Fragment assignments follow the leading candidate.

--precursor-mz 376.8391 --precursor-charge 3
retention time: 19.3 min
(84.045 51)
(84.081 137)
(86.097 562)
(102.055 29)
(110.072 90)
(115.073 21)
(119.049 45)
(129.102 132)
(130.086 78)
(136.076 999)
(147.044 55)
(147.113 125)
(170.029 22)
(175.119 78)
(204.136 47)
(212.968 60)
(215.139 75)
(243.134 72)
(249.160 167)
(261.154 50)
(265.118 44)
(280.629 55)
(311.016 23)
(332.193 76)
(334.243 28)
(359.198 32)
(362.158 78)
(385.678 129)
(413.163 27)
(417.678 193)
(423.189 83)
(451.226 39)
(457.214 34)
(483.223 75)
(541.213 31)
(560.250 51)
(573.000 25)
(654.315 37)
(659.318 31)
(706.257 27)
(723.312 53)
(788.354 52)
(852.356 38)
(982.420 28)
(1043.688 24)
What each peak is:
* 147.113 = y1
* 423.189 = y3
* 560.250 = y4
* 280.629 = y4^2
* 723.312 = y5
* 362.158 = y5^2
* 852.356 = y6
* 483.223 = y7^2
* 129.102 = y1-H2O
* 130.086 = y1-NH3
* 659.318 = y5-CH4SO
* 788.354 = y6-CH4SO
* 417.678 = y6-H2O^2
* 451.226 = y7-CH4SO^2
* 249.160 = a2
* 215.139 = internal IE-CO
* 243.134 = internal IE
* 84.045 = Imm-E-H2O
* 84.081 = Imm-K-NH3
* 86.097 = Imm-L/I
* 102.055 = Imm-E
* 110.072 = Imm-H
* 136.076 = Imm-Y
Putative peptide: YIEYHM[+15.9949]EK (confidence 0.99)
Molecular formula: C51H73N11O16S
Error: -0.2 ppm
Share of listed intensity explained: 78%
Protein match: Arsenite methyltransferase (AS3MT, A0A3Q1N140)
Location: 114-121
Protein's organism: Bos taurus
Precursor neutral mass: 1127.495 Da
Order not fixed by the main ion series: M6-E7

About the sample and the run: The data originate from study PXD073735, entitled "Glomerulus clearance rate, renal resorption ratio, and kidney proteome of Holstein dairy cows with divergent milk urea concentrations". Sample organism: Bos taurus. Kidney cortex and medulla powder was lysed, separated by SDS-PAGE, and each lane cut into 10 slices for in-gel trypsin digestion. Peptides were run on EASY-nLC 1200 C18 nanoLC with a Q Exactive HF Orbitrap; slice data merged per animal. The peptides result from digestion with trypsin. The instrument used was Q Exactive HF.